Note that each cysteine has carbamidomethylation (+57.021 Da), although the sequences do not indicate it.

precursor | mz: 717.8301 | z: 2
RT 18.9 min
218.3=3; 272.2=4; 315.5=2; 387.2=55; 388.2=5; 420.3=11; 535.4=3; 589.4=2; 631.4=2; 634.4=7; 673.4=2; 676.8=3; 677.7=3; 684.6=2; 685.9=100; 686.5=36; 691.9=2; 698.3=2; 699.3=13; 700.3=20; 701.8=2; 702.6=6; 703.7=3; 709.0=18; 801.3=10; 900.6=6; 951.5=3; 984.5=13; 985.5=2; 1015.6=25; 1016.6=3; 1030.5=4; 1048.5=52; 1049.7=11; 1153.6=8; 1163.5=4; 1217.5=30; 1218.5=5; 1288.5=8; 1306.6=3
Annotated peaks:
- b3, 387.2
- y10, 1048.5
- b11, 1217.5
- b9, 1015.6
- p-H2O^2, 709.0
- y4, 420.3
- y10 M+1, 1049.7
- b7, 801.3
- b12, 1288.5
- y6, 634.4
- b8, 900.6
- b6, 702.6
- b11 M+1, 1218.5
- b3 M+1, 388.2
- y11, 1163.5
- y10-H2O, 1030.5
- b2, 272.2
- y2, 218.3
- y9, 951.5
- b6 M+1, 703.7
- b9 M+1, 1016.6
- y5, 535.4
- b5, 631.4
What it could be:
- RDDPM(ox)AVVDSDAK, high
Modifications: oxidation on M5
Elemental formula: C57H95N17O24S
Calculated mass: 1433.6457 Da
Intensity explained: 56%
Bond coverage: 10 of 12
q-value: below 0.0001
Measured neutral mass: 1433.646 Da
Order not fixed by the main ion series: R1-D2, S10-D11

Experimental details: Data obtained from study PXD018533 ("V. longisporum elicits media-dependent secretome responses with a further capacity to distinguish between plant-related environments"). Biological source: Verticillium longisporum. Supernatant proteins precipitated with TCA/acetone, separated by 12% SDS-PAGE, lanes cut into ten slices, in-gel trypsin digestion; C18 PepMap nano-LC with LTQ Velos Pro MS/MS; Proteome Discoverer Sequest/Mascot search, spectral counting. Experimental condition: strain: Vl43; material: culture supernatant (exoproteome); medium: simulated xylem medium; time: 4 days in test medium after 4 days pre-culture. Enzyme: trypsin. Peptides were fragmented with CID and the spectra were recorded on LTQ Orbitrap Velos. Expect fragment mass errors of up to 0.5 m/z.